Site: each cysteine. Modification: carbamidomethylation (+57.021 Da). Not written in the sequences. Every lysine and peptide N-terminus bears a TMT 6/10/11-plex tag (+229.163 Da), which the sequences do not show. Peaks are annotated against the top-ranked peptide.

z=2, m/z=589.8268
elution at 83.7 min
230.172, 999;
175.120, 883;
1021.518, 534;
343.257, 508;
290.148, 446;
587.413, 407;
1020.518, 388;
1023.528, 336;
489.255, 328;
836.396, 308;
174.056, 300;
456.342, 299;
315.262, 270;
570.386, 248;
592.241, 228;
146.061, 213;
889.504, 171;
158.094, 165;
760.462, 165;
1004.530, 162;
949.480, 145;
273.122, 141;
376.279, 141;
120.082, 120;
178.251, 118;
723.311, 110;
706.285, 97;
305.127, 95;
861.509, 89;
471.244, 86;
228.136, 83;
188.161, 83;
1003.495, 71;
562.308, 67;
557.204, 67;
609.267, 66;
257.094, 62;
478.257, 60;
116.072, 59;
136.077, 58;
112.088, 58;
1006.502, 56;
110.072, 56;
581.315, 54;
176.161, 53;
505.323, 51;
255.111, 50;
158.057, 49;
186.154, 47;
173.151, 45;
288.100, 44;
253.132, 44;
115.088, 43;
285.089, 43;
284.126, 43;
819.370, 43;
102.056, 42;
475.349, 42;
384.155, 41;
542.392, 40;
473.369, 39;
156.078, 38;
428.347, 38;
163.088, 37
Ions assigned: y1 (175.120), y2 (290.148), y4 (609.267), y5 (723.311), y6 (836.396), b1 (343.257), b2 (456.342), b3 (570.386), b4 (760.462), b5 (889.504), b6 (1004.530), y1-NH3 (158.094), y2-NH3 (273.122), y4-NH3 (592.241), y5-NH3 (706.285), y6-NH3 (819.370), a1 (315.262), a2 (428.347), a3 (542.392), a5 (861.509), p-NH3 2+ (581.315), internal LN (228.136), internal NW[+3.9949] (305.127), immonium E (102.056), immonium R-NH3 (112.088), whole tag (230.172)
Best match: ILNW[+3.9949]EDR
Confidence in the match: good, 90%
Next best: -
PTMs: oxidation to kynurenine on W4
Formula: C49[13C]4H84N13[15N]O16
Matched intensity: 57%
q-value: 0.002
Precursor neutral mass: 1177.639 Da

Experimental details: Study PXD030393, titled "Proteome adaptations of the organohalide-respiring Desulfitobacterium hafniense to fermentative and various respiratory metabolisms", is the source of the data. Sample source (organism): Desulfitobacterium hafniense DCB-2. Sample conditions: strain: DCB-2; material: cells; extract: OFF-Gel peptide fraction; fraction: 02. Protease for the digest: trypsin. Fragmentation: HCD; instrument: Orbitrap Fusion Lumos.